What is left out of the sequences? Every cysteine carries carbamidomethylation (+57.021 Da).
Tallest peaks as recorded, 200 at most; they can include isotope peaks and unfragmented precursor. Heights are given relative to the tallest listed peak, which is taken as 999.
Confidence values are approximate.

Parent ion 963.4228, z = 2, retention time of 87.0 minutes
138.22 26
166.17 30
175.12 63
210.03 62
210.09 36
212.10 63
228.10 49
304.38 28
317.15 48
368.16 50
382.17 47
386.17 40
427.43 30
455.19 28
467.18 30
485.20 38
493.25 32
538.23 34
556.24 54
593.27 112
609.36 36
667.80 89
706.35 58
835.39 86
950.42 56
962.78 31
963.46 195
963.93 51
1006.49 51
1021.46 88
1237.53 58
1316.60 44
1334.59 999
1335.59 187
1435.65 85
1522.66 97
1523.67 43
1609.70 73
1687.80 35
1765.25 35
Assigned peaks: y1 175.12 | b3-H2O 212.10 | b4 317.15 | b5-H2O 386.17 | y5 593.27 | y12 2+ 667.80 | y6 706.35 | y7 835.39 | y8 950.42 | y9 1021.46 | y11 1237.53 | y12-H2O 1316.60 | y12 1334.59 | y12 M+1 1335.59 | y13 1435.65 | y14 1522.66 | y14 M+1 1523.67 | y15 1609.70
Possible sequences:
1. ASASSSTPSEAN(deam)EISAMER: very strong
Theoretical neutral mass: 1924.8320 Da
Error: -0.5 ppm
Bond coverage: 11 of 18
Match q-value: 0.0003
Protein: Uncharacterized protein (ECC02_009156, A0A7J6XUY3)
Location: 38-56

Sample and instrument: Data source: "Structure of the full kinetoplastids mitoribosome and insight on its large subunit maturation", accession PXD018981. Species listed for the study: Leishmania tarentolae and Trypanosoma cruzi cruzi. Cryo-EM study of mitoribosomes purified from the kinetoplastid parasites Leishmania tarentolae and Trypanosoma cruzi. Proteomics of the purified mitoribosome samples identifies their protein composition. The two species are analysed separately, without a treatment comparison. Proteins precipitated in cold ammonium acetate/methanol, digested with trypsin, analysed by nanoLC-MS/MS on a Q Exactive Plus with EASY-nanoLC 1000, label-free. Proteolysis: trypsin.